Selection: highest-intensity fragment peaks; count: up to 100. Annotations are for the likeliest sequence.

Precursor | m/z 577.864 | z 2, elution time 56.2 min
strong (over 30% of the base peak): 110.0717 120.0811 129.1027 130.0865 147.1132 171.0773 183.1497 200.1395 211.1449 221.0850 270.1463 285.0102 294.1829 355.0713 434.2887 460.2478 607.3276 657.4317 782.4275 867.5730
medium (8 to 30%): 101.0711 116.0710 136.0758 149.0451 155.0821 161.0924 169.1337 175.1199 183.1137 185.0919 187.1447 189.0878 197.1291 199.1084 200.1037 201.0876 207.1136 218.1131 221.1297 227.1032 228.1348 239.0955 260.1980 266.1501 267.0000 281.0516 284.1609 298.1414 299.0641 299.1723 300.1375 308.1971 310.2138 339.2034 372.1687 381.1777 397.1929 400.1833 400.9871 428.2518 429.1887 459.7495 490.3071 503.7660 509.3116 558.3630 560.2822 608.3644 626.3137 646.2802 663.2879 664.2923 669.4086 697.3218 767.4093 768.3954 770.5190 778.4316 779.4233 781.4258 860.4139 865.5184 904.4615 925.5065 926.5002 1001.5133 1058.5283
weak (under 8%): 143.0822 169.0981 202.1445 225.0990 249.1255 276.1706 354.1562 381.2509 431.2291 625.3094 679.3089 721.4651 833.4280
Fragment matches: y1 +K at 147.1132 | y2 +L at 260.1980 | y5 +AQV at 558.3630 | y6 +V at 657.4317 | y7 +I at 770.5190 | y8 +P at 867.5730 | y8 2+ at 434.2887 | b2 +ST at 189.0878 | y1-H2O at 129.1027 | y1-NH3 at 130.0865 | b2-H2O at 171.0773 | b3-H2O at 270.1463 | a2 at 161.0924 | internal-VAQ at 299.1723 | internal-VPI at 310.2138 | internal-PIVA at 381.2509 | internal-PIVAQ at 509.3116 | Q immonium at 101.0711
Match: STVPIVAQVLK, 0.99
Chemical formula: C53H95N13O15
Cleavages seen: 7 of 10
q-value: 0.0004
Protein match: Malate dehydrogenase, mitochondrial (MDH1, P17505)
Location: 141-151
Residues whose order the peaks leave open: S1-T2, A7-V9

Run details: Species: Saccharomyces cerevisiae. Sample conditions: material: mitochondria; genotype: wild type; method: Orbitrap Exploris 480, DDA positive mode. Protein cleavage by trypsin. Fragment ions were generated by HCD.